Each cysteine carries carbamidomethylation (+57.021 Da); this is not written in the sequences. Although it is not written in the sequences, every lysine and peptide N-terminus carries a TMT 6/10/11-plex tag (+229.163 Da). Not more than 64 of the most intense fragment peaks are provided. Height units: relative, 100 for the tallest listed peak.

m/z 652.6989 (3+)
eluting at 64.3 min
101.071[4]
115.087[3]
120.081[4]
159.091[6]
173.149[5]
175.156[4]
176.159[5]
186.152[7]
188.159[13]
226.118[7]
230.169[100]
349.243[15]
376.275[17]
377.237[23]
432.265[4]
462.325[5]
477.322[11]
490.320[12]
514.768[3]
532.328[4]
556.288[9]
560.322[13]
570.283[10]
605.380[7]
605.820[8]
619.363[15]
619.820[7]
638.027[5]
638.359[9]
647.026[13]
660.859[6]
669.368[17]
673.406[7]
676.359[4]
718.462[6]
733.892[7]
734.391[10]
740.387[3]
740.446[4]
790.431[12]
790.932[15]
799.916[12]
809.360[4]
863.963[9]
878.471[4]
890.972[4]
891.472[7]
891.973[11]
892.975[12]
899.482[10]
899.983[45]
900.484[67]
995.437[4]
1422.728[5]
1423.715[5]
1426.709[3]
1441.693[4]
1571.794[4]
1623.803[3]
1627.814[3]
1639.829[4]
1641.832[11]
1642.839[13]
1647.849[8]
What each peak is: no assignments
Possible peptides: unknown

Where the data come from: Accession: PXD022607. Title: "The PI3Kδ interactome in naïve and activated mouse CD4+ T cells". Sample species: Mus musculus. Cleavage enzyme: trypsin. Mass spectrometer: Q Exactive Plus. Fragmentation method: HCD.